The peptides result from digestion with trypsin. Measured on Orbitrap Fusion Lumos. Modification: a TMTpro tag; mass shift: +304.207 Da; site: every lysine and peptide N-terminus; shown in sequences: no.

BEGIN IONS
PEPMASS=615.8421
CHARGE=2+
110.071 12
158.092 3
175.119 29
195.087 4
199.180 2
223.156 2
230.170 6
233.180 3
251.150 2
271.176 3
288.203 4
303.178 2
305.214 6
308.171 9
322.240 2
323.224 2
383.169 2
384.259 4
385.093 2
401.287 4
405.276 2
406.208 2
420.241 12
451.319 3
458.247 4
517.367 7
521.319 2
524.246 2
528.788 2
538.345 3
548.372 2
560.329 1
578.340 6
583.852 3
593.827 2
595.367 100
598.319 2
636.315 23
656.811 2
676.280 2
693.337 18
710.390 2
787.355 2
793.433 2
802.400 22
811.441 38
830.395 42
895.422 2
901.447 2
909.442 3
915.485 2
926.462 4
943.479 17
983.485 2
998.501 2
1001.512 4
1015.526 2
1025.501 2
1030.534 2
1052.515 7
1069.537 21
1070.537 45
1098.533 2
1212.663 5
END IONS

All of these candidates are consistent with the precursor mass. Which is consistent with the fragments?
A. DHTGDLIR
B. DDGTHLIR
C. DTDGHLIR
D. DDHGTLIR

Answer C: DTDGHLIR. Count the b and y ions that match: 8 for A, 10 for B, 13 for C and 8 for D.

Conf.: 99%
Explained peaks: Imm-H 110.071, y1-NH3+ 158.092, y1+ 175.119, int GH 195.087, int HL-CO 223.156, int HL 251.150, y2-NH3+ 271.176, y2+ 288.203, cleaved tag 305.214, int GHL 308.171, y3-NH3+ 384.259, y3+ 401.287, b1+ 420.241, y4-NH3+ 521.319, b7++ 528.788, y4+ 538.345, y5-NH3+ 578.340, y5+ 595.367, b3+ 636.315, b4+ 693.337, y6+ 710.390, y7-H2O+ 793.433, a5+ 802.400, y7+ 811.441, b5+ 830.395, a6+ 915.485, b6+ 943.479